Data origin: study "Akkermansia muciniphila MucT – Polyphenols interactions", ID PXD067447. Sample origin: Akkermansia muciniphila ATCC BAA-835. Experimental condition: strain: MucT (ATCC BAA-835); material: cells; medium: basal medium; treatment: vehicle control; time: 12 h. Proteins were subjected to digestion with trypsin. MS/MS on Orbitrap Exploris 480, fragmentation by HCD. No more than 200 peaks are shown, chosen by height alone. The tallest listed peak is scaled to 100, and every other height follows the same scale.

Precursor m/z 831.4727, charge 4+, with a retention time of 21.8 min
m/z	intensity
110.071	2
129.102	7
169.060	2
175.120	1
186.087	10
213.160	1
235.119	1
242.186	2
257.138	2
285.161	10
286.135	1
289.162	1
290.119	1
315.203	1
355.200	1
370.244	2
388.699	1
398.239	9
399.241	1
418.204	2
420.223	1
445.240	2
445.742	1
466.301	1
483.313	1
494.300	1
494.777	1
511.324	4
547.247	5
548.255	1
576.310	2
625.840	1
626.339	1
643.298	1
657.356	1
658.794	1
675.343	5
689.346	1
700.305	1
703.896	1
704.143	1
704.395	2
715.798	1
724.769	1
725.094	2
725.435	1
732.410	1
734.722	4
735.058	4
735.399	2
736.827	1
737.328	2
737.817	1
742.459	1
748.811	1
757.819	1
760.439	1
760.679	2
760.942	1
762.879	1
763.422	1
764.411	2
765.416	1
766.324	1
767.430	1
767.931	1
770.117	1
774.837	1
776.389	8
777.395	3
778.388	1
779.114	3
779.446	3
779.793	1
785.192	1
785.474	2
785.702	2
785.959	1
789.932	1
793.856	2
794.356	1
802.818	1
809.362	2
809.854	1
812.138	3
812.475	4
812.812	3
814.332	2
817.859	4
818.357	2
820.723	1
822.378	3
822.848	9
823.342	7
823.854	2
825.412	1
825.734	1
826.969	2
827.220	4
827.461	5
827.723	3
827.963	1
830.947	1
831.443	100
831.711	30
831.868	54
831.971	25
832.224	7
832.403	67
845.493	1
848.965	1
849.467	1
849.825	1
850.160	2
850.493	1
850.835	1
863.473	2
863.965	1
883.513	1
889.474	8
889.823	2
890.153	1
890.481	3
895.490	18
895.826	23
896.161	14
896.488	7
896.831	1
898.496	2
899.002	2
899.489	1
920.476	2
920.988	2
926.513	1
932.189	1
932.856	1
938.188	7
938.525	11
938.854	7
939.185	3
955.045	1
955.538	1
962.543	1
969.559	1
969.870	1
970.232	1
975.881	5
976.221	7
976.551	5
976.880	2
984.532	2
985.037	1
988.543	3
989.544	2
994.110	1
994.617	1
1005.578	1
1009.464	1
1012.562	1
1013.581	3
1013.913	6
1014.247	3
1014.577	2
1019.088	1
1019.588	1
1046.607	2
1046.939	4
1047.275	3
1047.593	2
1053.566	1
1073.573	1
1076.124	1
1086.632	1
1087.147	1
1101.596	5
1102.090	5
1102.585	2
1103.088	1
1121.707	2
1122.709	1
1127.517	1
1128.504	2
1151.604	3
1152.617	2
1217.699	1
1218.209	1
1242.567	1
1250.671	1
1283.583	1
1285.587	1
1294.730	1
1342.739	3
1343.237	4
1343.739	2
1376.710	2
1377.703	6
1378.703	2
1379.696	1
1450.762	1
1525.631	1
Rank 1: GQVIIKPGTVKPHKNFKAEVYVLTKEEGGR (firm)
Modified residues: none
Theoretical neutral mass: 3321.8561 Da
Mass error: +1.7 ppm
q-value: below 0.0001
Organism: Akkermansia muciniphila
Interpreted peaks: y1+ = 175.120 | y3+ = 289.162 | y4+ = 418.204 | y5+ = 547.247 | y6+ = 675.343 | y7+ = 776.389 | y7++ = 388.699 | y8+ = 889.474 | y8++ = 445.240 | y9+ = 988.543 | y9++ = 494.777 | y10+ = 1151.604 | y10++ = 576.310 | y11+ = 1250.671 | y11++ = 625.840 | y13+ = 1450.762 | y14++ = 789.932 | y16++ = 920.476 | y17++ = 984.532 | y19++ = 1101.596 | y19+++ = 734.722 | y24++ = 1342.739 | y24+++ = 895.490 | y25+++ = 938.188 | y26+++ = 975.881 | y27+++ = 1013.581 | y27++++ = 760.439 | y28+++ = 1046.607 | b2+ = 186.087 | b4+ = 398.239 | b5+ = 511.324 | b11+ = 1121.707 | b14++ = 742.459 | b20++ = 1086.632 | b20+++ = 724.769 | b21+++ = 779.114 | b22++ = 1217.699 | b22+++ = 812.138 | b23+++ = 849.825 | b24+++ = 883.513 | b2-NH3+ = 169.060 | b5-NH3+ = 494.300 | a4+ = 370.244 | precursor-H2O++++ = 826.969 | precursor-NH3++++ = 827.220 | int(VI) = 213.160 | int(PH) = 235.119 | int(IK) = 242.186 | int(PGTV) = 355.200 | immonium H = 110.071 | b4+ M+1 = 399.241 | y8++ M+1 = 445.742 | y5+ M+1 = 548.255 | y11++ M+1 = 626.339 | y19+++ M+1 = 735.058 | y19+++ M+2 = 735.399 | y7+ M+1 = 777.395 | b21+++ M+1 = 779.446 | b22+++ M+1 = 812.475 | b22+++ M+2 = 812.812 | b23+++ M+1 = 850.160 | b23+++ M+2 = 850.493 | b23+++ M+3 = 850.835 | y8+ M+1 = 890.481 | y24+++ M+1 = 895.826 | y24+++ M+2 = 896.161 | y24+++ M+3 = 896.488 | y25+++ M+1 = 938.525 | y25+++ M+2 = 938.854 | y25+++ M+3 = 939.185 | y26+++ M+1 = 976.221 | y26+++ M+2 = 976.551 | y26+++ M+3 = 976.880 | y17++ M+1 = 985.037 | y9+ M+1 = 989.544 | y27+++ M+1 = 1013.913 | y27+++ M+2 = 1014.247 | y27+++ M+3 = 1014.577 | y28+++ M+1 = 1046.939 | y28+++ M+2 = 1047.275 | y19++ M+1 = 1102.090 | y19++ M+2 = 1102.585 | y19++ M+3 = 1103.088 | b11+ M+1 = 1122.709 | y10+ M+1 = 1152.617 | b22++ M+1 = 1218.209 | y24++ M+1 = 1343.237 | y24++ M+2 = 1343.739